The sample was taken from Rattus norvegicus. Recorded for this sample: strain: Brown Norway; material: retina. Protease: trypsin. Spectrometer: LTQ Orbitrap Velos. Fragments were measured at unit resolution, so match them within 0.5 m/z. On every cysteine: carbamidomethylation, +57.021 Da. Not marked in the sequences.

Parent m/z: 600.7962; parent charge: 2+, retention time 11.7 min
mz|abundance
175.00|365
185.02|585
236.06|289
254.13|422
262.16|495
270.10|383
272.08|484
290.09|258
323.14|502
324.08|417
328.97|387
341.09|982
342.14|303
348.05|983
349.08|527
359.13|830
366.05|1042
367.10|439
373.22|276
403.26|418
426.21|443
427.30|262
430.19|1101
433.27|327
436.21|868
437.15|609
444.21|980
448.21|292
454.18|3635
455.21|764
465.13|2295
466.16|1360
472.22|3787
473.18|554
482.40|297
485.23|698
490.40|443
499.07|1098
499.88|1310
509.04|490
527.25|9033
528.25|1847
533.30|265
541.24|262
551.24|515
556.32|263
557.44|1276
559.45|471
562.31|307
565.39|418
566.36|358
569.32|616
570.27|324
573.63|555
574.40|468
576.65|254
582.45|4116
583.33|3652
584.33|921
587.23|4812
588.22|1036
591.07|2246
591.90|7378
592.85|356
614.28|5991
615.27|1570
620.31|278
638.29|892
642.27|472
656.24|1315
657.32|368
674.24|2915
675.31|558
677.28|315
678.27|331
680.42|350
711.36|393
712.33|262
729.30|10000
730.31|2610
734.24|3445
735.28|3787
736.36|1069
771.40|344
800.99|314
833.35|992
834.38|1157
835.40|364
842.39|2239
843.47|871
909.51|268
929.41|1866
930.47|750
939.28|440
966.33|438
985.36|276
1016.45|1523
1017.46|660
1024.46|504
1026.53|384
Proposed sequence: SPSSLDSPPASR (prob. 99%)
Mods: none
Calculated monoisotopic mass: 1199.5782 Da
Precursor mass error: -0.3 ppm
Intensity explained: 63%
Backbone bonds with an ion: 10 of 11
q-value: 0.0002
Protein: Phakinin (Bfsp2, D3ZER2)
Location: 33-44
Taxon: Rattus norvegicus
Fragment annotation: 175.00 (y1); 262.16 (y2); 430.19 (y4); 527.25 (y5); 614.28 (y6); 729.30 (y7); 842.39 (y8); 929.41 (y9); 465.13 (y9++); 1016.45 (y10); 557.44 (y11++); 185.02 (b2); 272.08 (b3); 359.13 (b4); 472.22 (b5); 587.23 (b6); 674.24 (b7); 771.40 (b8); 1026.53 (b11); 711.36 (y7-H2O); 499.88 (y10-H2O++); 254.13 (b3-H2O); 341.09 (b4-H2O); 454.18 (b5-H2O); 656.24 (b7-H2O); 444.21 (a5); 591.90 (prec-H2O++); 473.18 (b5 13C); 528.25 (y5 13C); 588.22 (b6 13C); 615.27 (y6 13C); 657.32 (b7-H2O 13C); 675.31 (b7 13C); 730.31 (y7 13C); 843.47 (y8 13C); 930.47 (y9 13C); 1017.46 (y10 13C)